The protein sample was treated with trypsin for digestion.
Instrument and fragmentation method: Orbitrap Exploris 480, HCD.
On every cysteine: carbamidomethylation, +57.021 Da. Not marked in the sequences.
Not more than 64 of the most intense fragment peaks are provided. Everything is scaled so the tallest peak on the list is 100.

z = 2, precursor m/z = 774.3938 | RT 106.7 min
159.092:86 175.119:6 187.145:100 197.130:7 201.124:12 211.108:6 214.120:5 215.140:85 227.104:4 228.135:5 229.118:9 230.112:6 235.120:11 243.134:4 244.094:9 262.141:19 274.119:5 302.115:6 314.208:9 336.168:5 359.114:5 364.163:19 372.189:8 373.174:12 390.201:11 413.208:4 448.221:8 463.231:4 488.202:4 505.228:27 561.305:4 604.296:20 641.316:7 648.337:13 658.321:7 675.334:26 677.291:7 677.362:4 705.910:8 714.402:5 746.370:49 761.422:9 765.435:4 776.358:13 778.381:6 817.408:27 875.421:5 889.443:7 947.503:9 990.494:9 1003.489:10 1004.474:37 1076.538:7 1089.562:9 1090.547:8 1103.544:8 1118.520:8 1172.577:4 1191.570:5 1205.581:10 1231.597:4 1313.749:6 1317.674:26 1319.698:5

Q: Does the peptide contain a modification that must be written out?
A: No, nothing to report.

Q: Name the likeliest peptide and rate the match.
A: ITQEEWLSLWDK - 99%

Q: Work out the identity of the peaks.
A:
imm(W): 159.092
a2: 187.145
b2-H2O: 197.130
internal LS: 201.124
b2: 215.140
internal TQ: 230.112
y2: 262.141
internal WD-CO: 274.119
internal WD: 302.115
internal LSL: 314.208
y3: 448.221
internal TQEE: 488.202
y4: 561.305
y5: 648.337
y10-H2O²⁺: 658.321
y6: 761.422
y7: 947.503
y8: 1076.538
y9: 1205.581

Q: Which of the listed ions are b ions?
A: b2.

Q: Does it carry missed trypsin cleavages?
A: Zero missed sites.

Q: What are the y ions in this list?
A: y2, y3, y4, y5, y6, y7, y8 and y9.